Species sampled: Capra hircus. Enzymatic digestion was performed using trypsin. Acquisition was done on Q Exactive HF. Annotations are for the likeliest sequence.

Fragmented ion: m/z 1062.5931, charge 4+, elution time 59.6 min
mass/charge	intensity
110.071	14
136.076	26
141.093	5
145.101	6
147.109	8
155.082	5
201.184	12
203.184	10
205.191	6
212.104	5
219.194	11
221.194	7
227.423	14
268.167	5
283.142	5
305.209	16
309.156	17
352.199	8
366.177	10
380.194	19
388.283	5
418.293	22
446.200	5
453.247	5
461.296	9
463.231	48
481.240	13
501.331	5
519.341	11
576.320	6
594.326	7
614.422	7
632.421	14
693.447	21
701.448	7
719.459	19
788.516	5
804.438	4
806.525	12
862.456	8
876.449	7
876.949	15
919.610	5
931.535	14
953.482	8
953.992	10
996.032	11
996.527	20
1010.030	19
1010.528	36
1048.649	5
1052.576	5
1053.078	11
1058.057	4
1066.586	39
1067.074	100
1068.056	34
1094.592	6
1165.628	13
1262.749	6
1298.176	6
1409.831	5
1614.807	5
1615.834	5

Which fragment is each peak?
  693.447 y3
  806.525 y4
  919.610 y5
  1048.649 y6
  1262.749 y8
  1409.831 y9
  418.293 b1
  519.341 b2
  632.421 b3
  719.459 b4
  931.535 b6
  1094.592 b7
  1165.628 b8
  1614.807 b13
  876.449 b14²⁺
  953.482 b16²⁺
  1010.030 b17²⁺
  1066.586 b18²⁺
  788.516 y4-H2O
  501.331 b2-H2O
  614.422 b3-H2O
  701.448 b4-H2O
  1298.176 b23-NH3²⁺
  268.167 int PGI
  309.156 int PPN
  380.194 int PPNA
  481.240 int PPNAT
  594.326 int PPNATL
  110.071 immonium H
  136.076 immonium Y
  305.209 tag ion
  953.992 b16²⁺ iso1
  1010.528 b17²⁺ iso1

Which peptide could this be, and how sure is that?
[+304.2054]-LTISPDYAYGATGHPGIIPPNATLIFDVELLK[+304.2054]LE - secure

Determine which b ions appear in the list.
b1, b2, b3, b4, b6, b7, b8, b13, b14, b16, b17 and b18.

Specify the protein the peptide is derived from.
peptidylprolyl isomerase (LOC108637382, A0A452DYZ1), residues 75 to 108.

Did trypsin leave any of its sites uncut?
1, after K32.